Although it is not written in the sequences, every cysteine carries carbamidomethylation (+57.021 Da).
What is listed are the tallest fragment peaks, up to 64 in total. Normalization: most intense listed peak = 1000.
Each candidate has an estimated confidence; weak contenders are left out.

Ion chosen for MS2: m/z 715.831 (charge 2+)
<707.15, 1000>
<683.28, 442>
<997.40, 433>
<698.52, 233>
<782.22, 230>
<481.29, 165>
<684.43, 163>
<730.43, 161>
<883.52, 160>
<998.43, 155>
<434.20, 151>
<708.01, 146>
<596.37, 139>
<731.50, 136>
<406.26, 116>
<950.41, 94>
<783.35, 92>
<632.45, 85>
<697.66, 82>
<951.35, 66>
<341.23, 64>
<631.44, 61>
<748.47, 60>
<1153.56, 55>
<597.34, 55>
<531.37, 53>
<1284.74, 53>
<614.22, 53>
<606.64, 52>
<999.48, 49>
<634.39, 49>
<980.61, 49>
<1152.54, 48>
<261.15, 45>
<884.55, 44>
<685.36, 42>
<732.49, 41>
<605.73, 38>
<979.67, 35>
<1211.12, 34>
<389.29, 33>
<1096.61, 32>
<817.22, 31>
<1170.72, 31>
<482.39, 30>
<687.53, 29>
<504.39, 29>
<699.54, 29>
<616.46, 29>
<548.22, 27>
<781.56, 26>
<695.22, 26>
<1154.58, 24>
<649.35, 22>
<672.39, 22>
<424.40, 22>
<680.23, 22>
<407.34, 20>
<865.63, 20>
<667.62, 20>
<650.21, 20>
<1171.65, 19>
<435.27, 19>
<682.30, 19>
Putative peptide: YGGGVNTVSDGYNK [secure, 99%]
Calculated monoisotopic mass: 1429.6474 Da; Backbone bonds with an ion: 11 of 13; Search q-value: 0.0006; Neutral mass: 1429.647 Da
Peaks accounted for:
261.15	y2
406.26	a5 or y3-H2O
424.40	y3
434.20	b5
435.27	b5 iso1
481.29	y4
482.39	y4 iso1
531.37	b6-NH3
548.22	b6
596.37	y5
597.34	y5 iso1
632.45	b7-NH3
634.39	y13²⁺
649.35	b7
683.28	y6
684.43	y6 iso1
707.15	precursor-H2O²⁺
730.43	b8-H2O
748.47	b8
782.22	y7
783.35	y7 iso1
883.52	y8
884.55	y8 iso1
950.41	b10
951.35	b10 iso1
997.40	y9
998.43	y9 iso1
1096.61	y10
1152.54	b12-H2O
1284.74	b13

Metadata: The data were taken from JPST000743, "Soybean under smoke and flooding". Experimental condition: organism: Glycine max. The proteins were cleaved with trypsin. Instrument for these spectra: LTQ Orbitrap. Fragments were measured at unit resolution, so match them within 0.5 m/z.